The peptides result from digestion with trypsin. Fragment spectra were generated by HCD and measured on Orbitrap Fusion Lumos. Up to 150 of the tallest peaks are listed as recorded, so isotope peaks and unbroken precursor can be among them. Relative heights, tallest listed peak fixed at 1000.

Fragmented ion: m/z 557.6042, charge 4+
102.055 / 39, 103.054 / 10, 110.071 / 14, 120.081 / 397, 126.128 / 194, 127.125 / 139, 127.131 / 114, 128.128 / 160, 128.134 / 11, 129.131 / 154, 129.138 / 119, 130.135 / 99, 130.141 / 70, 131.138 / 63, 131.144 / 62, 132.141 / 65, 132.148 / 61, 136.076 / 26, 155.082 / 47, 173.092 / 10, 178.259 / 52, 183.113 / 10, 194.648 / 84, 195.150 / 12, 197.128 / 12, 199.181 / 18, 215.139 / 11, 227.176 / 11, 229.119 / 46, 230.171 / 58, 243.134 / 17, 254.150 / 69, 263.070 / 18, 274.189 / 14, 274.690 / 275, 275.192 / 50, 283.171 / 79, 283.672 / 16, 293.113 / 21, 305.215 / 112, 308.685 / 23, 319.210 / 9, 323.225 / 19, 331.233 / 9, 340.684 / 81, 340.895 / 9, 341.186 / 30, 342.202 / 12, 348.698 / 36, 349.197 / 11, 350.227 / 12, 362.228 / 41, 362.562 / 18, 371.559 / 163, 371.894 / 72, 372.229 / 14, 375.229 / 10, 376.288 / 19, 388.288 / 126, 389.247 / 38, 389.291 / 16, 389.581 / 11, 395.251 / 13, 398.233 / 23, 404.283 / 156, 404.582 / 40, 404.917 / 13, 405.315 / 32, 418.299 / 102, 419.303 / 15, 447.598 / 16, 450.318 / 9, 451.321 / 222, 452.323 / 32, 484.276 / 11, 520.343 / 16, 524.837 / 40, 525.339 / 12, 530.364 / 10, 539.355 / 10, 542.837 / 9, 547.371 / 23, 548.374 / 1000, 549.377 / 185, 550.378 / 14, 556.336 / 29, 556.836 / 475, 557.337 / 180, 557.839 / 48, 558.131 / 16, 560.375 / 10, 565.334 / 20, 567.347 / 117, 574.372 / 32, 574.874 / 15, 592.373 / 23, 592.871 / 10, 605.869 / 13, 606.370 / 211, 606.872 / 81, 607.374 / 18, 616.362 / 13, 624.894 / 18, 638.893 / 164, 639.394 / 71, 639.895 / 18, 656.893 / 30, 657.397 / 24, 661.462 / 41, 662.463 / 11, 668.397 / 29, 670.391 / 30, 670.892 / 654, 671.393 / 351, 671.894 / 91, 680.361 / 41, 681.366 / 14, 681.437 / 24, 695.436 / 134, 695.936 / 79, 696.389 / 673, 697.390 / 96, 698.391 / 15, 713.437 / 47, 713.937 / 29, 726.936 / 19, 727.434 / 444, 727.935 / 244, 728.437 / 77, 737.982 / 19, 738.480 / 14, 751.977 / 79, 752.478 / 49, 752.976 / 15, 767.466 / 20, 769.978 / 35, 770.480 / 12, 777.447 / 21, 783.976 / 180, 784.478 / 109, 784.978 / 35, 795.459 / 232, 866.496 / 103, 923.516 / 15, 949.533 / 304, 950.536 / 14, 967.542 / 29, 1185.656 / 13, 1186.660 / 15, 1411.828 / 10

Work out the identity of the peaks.
ion	m/z
y1+	451.321
y2+	548.374
y2++	274.690
y3+	661.462
y3++	331.233
b1+	418.299
b2+	565.334
b3+	680.361
b5++	606.370
b6++	670.892
b7++	727.434
b8++	783.976
y2-H2O+	530.364
b3-CH4SO+	616.362
internal LL-CO	199.181
internal EL-CO	215.139
internal LL	227.176
internal VE	229.119
internal EL	243.134
internal M[+15.9949]D	263.070
internal VEL	342.202
imm(E)	102.055
intact tag	305.215
tag reporter	126.128
tag reporter	127.125
tag reporter	127.131
tag reporter	128.128
tag reporter	128.134
tag reporter	129.131
tag reporter	129.138
tag reporter	130.135
tag reporter	130.141
tag reporter	131.138
tag reporter	131.144
tag reporter	132.141
tag reporter	132.148
y2++ 13C	275.192
b1+ 13C	419.303
y1+ 13C	452.323
y2+ 13C	549.377
y2+ 13C2	550.378
b5++ 13C	606.872
b5++ 13C2	607.374
y3+ 13C	662.463
b6++ 13C	671.393
b6++ 13C2	671.894
b3+ 13C	681.366
b7++ 13C	727.935
b7++ 13C2	728.437
b8++ 13C	784.478
b8++ 13C2	784.978

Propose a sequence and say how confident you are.
[+304.2071]-LM[+15.9949]DK[+304.2071]VELLLPK[+304.2071] 99%

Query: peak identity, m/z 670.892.
The ion observed at m/z 670.892 is b6++. It represents the first 6 residues (LMDKVE), charge 2+.

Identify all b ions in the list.
b1, b2, b3, b5, b6, b7 and b8.

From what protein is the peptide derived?
Mitochondrial pyruvate carrier 2 (Mpc2, Q9D023), residues 16 to 26.

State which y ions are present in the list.
y1, y2 and y3.